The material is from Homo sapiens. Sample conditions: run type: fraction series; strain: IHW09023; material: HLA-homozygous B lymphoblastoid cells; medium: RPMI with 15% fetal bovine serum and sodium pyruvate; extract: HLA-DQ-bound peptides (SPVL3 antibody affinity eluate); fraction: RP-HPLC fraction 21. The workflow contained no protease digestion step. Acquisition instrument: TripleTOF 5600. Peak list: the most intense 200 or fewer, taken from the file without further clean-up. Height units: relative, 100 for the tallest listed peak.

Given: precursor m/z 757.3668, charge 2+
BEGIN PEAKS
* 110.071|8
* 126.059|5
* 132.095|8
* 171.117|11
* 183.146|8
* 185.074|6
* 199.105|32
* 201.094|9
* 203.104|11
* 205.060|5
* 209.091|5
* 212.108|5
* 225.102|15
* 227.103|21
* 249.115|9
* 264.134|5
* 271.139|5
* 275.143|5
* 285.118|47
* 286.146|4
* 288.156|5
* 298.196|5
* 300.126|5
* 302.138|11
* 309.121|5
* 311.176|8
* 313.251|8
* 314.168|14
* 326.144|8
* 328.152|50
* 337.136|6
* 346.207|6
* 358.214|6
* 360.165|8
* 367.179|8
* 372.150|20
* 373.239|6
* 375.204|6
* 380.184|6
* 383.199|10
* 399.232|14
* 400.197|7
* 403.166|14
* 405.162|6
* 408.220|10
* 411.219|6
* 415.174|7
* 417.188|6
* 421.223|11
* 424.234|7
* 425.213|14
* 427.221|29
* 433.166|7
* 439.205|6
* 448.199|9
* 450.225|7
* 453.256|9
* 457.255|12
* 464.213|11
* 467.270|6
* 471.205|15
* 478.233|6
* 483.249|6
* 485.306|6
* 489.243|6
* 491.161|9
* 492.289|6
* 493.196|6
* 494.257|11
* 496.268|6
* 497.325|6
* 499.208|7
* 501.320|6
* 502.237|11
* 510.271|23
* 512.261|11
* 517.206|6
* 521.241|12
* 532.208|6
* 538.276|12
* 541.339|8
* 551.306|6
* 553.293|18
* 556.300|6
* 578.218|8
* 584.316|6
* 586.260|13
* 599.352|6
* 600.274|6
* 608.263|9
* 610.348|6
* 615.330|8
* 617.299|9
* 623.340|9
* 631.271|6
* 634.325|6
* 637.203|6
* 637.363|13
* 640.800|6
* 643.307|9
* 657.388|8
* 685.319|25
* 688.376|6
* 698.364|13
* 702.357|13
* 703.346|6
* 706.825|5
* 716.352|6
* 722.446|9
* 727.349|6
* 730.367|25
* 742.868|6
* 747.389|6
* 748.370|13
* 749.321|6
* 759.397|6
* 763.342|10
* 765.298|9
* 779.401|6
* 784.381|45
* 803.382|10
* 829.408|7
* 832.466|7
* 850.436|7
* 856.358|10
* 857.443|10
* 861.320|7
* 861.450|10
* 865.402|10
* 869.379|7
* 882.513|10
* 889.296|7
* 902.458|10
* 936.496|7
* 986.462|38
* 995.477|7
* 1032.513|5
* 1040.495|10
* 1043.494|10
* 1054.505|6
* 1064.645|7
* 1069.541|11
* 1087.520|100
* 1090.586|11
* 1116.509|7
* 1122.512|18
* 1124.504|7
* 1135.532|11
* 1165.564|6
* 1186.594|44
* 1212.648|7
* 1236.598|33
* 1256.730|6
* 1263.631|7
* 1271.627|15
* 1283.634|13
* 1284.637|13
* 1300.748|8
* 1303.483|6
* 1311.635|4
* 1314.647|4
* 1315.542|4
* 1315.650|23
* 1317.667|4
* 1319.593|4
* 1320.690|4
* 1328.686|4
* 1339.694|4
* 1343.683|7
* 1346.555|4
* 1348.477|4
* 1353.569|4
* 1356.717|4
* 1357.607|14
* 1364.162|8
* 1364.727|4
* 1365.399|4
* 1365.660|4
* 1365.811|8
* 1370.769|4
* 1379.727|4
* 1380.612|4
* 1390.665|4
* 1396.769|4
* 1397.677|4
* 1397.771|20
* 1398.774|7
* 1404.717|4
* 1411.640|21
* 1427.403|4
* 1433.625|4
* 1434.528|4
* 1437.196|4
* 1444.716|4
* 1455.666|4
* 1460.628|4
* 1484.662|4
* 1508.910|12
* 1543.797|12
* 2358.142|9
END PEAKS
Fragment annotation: y(10) = 1087.520, b(3) = 328.152, y(2) = 285.118, y(7) = 784.381, y(11) = 1186.594, y(9) = 986.462, b(2) = 199.105, b(4) = 427.221, y(6) = 685.319, y(3) = 372.150, parent-H2O++ = 748.370, b(10) = 1043.494, H immonium = 110.071, b(8) = 829.408, b(6) = 631.271
Matches:
  TPEVTCVVVDVSHE | 99%
Calculated monoisotopic mass: 1512.7130 Da
Matched intensity: 24%
Backbone bonds with an ion: 10 of 13
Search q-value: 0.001
Precursor neutral mass: 1512.719 Da
Residues the ladder does not order: T1-P2, V9-D10, H13-E14